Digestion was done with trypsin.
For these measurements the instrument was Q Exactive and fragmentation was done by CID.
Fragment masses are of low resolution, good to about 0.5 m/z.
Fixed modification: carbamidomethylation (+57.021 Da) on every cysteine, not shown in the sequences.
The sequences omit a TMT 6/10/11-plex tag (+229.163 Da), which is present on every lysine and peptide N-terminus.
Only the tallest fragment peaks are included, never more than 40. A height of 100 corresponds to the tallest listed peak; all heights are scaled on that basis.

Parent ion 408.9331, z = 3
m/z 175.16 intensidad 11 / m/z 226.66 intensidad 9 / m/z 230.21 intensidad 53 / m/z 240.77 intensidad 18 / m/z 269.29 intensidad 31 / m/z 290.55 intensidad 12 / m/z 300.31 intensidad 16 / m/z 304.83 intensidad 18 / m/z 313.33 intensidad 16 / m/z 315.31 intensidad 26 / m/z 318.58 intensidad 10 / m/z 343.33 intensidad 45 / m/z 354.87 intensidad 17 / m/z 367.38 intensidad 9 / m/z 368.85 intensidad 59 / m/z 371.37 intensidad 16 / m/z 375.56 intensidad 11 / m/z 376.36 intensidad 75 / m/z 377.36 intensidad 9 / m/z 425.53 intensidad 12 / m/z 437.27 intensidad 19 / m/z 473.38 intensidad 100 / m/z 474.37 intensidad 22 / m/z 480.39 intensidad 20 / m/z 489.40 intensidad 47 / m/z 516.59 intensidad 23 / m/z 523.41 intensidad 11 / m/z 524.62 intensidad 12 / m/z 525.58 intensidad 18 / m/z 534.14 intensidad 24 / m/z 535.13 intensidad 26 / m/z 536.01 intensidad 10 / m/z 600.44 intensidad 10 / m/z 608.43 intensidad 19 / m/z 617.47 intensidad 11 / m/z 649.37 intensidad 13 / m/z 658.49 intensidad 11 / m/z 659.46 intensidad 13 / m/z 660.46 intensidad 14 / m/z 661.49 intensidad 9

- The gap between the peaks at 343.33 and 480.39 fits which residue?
  Subtraction gives 137.06, which matches the residue mass of histidine (H) (137.06).

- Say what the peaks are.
  y1 376.36 | b5^2 368.85 | y2 489.40 | b1 343.33 | b3^2 269.29 | a1 315.31 | b2 480.39 | b4 608.43 | b2^2 240.77 | b4^2 304.83 | b6^2 425.53 | y3 617.47 | y3-NH3 600.44 | y1+i 377.36

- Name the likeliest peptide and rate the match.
  - LHGAQLK 0.99

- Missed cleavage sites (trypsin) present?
  Missed cleavages: none.